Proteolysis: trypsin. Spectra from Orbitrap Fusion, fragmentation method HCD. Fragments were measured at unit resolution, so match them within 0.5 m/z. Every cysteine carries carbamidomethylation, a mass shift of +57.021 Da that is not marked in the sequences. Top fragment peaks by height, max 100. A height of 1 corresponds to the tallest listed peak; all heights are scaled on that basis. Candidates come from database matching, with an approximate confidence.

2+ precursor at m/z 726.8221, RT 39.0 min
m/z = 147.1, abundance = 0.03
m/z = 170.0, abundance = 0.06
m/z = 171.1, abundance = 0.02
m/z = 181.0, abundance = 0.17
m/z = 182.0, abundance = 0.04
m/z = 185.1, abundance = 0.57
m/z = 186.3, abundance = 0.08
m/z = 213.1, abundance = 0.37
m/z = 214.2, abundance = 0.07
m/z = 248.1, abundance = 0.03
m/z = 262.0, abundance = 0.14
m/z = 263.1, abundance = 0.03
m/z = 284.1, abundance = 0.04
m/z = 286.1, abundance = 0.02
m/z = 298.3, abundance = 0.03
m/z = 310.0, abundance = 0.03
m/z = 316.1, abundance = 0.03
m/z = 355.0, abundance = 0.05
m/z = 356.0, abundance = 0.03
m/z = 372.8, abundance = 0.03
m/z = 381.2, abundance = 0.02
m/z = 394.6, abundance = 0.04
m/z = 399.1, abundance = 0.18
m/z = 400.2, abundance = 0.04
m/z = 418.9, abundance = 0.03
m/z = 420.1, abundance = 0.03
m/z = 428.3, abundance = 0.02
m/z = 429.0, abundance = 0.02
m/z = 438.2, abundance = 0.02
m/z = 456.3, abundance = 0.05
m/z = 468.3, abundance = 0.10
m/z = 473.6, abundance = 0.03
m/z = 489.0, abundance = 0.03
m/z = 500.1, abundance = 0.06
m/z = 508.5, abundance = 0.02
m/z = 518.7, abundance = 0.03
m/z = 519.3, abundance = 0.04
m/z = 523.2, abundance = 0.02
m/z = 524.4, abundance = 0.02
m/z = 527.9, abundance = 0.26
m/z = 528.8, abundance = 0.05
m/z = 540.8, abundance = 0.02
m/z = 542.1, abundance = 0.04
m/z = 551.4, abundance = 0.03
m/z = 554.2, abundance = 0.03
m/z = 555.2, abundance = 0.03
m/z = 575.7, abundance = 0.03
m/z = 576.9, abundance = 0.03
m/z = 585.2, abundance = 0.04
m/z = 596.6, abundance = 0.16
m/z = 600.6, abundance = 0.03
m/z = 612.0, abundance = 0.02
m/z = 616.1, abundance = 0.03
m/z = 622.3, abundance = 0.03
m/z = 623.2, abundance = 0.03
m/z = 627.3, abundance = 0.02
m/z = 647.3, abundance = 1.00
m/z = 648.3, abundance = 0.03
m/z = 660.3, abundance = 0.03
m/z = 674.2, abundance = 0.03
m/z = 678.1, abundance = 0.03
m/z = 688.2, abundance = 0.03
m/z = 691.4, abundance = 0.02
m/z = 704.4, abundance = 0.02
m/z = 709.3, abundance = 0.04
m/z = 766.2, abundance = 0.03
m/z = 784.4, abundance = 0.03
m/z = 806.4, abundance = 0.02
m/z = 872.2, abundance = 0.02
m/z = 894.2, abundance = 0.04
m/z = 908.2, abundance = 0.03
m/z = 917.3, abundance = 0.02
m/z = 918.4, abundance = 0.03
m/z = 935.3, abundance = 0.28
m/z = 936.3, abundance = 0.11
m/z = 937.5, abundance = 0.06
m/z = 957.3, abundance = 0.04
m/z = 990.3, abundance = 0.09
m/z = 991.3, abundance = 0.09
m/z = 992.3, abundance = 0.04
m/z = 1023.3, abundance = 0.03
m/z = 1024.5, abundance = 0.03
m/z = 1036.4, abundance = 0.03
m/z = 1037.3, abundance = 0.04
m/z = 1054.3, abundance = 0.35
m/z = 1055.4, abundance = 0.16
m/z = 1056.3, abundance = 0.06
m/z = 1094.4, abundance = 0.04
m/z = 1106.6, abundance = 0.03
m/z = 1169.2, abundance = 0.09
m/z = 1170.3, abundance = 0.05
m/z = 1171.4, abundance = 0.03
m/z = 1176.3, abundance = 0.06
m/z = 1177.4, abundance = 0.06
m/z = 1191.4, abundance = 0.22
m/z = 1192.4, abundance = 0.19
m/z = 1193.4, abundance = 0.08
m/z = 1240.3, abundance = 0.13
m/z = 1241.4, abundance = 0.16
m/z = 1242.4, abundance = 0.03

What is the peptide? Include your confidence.
IVADPSTM[Oxidation]NDMDK [good, 90%]; alternatively IVADPSTMNDM[Oxidation]DK [speculative, 10%]
The doubt is over which residue is modified.

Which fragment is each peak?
[(185.1, "a2+"), (213.1, "b2+"), (1054.3, "y9+"), (527.9, "y9++"), (1191.4, "b11+"), (1192.4, "b11+ M+1"), (399.1, "b4+"), (1055.4, "y9+ M+1"), (262.0, "y2+"), (1240.3, "y11+"), (1169.2, "y10+"), (1170.3, "y10+ M+1"), (1037.3, "y9-NH3+"), (400.2, "b4+ M+1"), (284.1, "b3+"), (957.3, "y8+"), (1036.4, "y9-H2O+"), (381.2, "b4-H2O+"), (917.3, "a9+")]